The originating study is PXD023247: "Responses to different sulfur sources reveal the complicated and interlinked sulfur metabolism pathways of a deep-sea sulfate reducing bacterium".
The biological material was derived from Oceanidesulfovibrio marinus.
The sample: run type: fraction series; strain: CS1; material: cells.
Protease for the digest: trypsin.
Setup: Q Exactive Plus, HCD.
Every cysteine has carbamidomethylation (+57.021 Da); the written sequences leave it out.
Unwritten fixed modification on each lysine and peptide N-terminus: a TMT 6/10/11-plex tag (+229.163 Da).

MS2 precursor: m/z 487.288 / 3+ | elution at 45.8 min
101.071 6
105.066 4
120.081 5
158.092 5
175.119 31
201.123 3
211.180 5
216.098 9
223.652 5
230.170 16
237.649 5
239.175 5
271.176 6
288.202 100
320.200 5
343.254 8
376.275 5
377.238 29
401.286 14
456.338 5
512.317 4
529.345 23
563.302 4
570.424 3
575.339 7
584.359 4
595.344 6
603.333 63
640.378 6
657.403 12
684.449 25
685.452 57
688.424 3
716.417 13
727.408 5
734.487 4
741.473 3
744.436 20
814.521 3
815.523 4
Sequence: FPEISQQILR (prob. 0.99)
Elemental formula: C64[13C]4H111N16[15N]O18
Intensity explained: 70%
Backbone bonds with an ion: 8 of 9
Protein match: 4Fe-4S dicluster domain-containing protein (E8L03_10985, A0ABX6NFS2)
Protein positions: 662-671
Interpreted peaks: 288.202 (y2), 603.333 (b3), 175.119 (y1), 377.238 (b1), 529.345 (y4), 744.436 (y6), 230.170 (tag ion), 401.286 (y3), 716.417 (b4), 657.403 (y5), 216.098 (int SQ), 575.339 (a3), 271.176 (y2-NH3), 640.378 (y5-NH3), 101.071 (imm(Q)), 158.092 (y1-NH3), 120.081 (imm(F)), 727.408 (y6-NH3), 512.317 (y4-NH3), 201.123 (int IS), 688.424 (a4)